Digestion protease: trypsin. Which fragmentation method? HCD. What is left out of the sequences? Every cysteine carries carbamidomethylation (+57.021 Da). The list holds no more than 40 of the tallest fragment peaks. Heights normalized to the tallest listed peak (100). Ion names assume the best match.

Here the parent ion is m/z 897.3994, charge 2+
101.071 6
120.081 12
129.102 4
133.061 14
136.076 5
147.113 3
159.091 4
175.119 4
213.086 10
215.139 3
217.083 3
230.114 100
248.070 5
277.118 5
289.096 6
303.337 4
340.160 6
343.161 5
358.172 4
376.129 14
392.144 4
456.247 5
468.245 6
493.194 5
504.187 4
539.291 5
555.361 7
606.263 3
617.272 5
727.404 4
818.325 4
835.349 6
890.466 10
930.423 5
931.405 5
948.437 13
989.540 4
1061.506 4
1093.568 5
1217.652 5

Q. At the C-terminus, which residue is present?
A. It is asparagine (N).

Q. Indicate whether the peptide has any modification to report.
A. No modifications to list.

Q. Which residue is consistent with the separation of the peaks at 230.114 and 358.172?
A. Observed 128.058, residue mass 128.059, matched to glutamine (Q).

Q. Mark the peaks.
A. {"133.06": "y(1) +N", "230.11": "y(2) +P", "358.17": "y(3) +Q", "277.12": "b(2) +FE", "392.14": "b(3) +D", "493.19": "b(4) +T", "835.35": "b(7) +LDN", "948.44": "b(8) +I", "1061.51": "b(9) +I", "213.09": "y(2)-NH3", "340.16": "y(3)-H2O", "818.33": "b(7)-NH3", "930.42": "b(8)-H2O", "931.41": "b(8)-NH3", "215.14": "internal-TL", "217.08": "internal-DT", "248.07": "internal-SC", "289.10": "internal-CQ", "343.16": "internal-LDN", "376.13": "internal-QSC", "456.25": "internal-LDNI", "504.19": "internal-QSCQ", "101.07": "immonium Q", "120.08": "immonium F"}

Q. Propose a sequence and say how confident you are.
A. {"FEDTLDNIIQSCQPN": "very high, 99%"}

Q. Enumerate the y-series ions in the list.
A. y1, y2 and y3.